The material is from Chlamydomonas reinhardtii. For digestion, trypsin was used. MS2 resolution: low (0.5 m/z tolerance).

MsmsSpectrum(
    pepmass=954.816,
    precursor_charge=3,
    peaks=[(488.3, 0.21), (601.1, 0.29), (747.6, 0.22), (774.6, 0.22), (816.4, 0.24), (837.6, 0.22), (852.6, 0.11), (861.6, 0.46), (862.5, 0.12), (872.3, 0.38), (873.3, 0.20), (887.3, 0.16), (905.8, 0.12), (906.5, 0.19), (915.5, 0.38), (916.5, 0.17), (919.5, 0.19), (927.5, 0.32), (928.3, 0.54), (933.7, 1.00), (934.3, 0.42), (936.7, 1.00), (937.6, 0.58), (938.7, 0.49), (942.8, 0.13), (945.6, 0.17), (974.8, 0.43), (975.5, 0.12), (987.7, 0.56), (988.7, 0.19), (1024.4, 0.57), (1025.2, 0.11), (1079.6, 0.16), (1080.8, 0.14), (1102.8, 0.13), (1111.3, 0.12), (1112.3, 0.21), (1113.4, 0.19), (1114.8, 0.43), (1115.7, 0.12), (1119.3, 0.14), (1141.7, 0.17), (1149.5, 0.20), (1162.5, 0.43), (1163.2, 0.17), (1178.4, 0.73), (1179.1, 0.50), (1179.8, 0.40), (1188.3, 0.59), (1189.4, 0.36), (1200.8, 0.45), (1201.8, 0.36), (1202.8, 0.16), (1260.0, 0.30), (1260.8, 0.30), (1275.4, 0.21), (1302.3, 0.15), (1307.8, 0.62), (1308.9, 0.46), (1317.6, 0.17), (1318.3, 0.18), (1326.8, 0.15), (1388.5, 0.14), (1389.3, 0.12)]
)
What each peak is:
b23++	1188.3
y20++	1024.4
y9	987.7
y17++	861.6
b22++	1114.8
y19++	974.8
b8	915.5
b7	816.4
y15-H2O++	747.6
b16++	837.6
y4	488.3
y22++	1149.5
y9 M+1	988.7
b10	1141.7
b8 M+1	916.5
b25++	1302.3
y12	1326.8
y10	1102.8
y17-H2O++	852.6
Peptide candidates:
1. FGVM[+15.9949]DHIVPEPLGGAHSDPLAAFPMIK (0.90)
PTMs: oxidation on M4 | Organism: Chlamydomonas reinhardtii | Precursor neutral mass: 2861.426 Da | Residues the ladder does not order: F1-D5, H6-I7, P9-E10, P11-A15, P19-A22, P24-M25, I26-K27